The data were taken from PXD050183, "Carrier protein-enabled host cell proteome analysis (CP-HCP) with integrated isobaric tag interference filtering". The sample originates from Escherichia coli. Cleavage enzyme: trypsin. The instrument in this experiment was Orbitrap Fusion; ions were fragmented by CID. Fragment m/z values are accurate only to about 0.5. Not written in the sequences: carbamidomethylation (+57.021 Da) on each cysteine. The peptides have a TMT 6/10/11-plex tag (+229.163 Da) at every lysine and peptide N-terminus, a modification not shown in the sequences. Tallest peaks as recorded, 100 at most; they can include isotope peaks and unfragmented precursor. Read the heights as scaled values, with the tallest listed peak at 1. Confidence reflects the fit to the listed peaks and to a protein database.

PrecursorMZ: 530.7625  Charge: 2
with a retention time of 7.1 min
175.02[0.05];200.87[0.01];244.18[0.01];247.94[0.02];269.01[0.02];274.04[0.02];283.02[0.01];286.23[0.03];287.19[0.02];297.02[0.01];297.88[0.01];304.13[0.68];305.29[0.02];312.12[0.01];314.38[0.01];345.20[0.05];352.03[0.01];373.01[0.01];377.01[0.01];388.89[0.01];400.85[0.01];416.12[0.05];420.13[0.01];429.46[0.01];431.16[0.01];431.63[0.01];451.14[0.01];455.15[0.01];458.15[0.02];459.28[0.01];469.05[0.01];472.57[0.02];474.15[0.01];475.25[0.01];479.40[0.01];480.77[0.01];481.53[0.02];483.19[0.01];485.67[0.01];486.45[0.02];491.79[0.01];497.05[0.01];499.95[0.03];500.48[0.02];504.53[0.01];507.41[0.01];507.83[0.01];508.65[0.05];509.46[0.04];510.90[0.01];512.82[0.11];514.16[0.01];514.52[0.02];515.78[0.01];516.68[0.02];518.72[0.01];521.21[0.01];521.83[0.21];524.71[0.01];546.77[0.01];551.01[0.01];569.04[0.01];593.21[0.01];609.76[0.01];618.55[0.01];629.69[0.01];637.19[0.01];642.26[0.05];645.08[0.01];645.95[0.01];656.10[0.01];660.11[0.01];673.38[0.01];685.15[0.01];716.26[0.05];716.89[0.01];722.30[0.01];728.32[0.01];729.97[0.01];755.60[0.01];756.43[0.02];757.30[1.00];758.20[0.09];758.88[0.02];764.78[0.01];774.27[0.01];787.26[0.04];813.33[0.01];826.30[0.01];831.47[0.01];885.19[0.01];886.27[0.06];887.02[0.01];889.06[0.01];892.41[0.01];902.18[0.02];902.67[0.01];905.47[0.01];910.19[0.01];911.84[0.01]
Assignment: DAPEDER (99%)
Formula: C40[13C]4H70N11[15N]O18; Calculated monoisotopic mass: 1059.5036 Da; Share of listed intensity explained: 67%; Species: Escherichia coli; Residues the ladder does not order: P3-E4
Ion assignments: 757.30 -> b5+, 304.13 -> y2+, 521.83 -> p-H2O++, 758.20 -> b5+ M+1, 886.27 -> b6+, 345.20 -> b1+, 416.12 -> b2+, 642.26 -> b4+, 716.26 -> y6+, 175.02 -> y1+, 286.23 -> y2-H2O+